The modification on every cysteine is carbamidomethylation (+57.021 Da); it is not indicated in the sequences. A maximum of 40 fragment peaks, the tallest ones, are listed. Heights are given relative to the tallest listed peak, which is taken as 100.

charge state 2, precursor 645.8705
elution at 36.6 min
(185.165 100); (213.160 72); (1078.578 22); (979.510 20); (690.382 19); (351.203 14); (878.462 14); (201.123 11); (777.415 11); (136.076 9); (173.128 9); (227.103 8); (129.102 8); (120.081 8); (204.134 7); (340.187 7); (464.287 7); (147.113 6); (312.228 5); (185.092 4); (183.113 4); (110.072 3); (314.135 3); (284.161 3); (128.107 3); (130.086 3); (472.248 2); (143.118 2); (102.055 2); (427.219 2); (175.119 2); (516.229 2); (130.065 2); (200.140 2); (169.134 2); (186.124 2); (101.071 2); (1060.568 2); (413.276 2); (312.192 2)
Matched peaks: y1 147.113, y2 204.134, y3 351.203, y4 464.287, y6 690.382, y7 777.415, y8 878.462, y9 979.510, y10 1078.578, b2 213.160, b3 312.228, b4 413.276, y1-H2O 129.102, y1-NH3 130.086, y2-H2O 186.124, y10-H2O 1060.568, a2 185.165, internal VT-CO 173.128, internal VT-H2O 183.113, internal SP 185.092, internal VT 201.123, internal PE 227.103, internal SPE 314.135, internal PEI 340.187, internal SPEI 427.219, imm(E) 102.055, imm(F) 120.081
Possible peptides:
1) VIVTTSPEIFGK 99%
Molecular formula: C60H99N13O18
Mass error: +2.6 ppm
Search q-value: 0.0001
From protein: Amine oxidase (Cthe_2149, A3DHC3)
Protein's organism: Acetivibrio thermocellus
Neutral mass: 1289.726 Da
Residues the ladder does not order: V1-I2, P7-E8

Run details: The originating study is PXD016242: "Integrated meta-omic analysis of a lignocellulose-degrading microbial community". Experimental condition: organism: SEM1b microbial consortium (Ruminiclostridium thermocellum, Coprothermobacter proteolyticus, Methanothermobacter thermautotrophicus and others); material: cells from culture; medium: spruce cellulose medium; time: 23 h. The proteins underwent trypsin digestion. Instrument used: Q Exactive. Fragmentation used: HCD.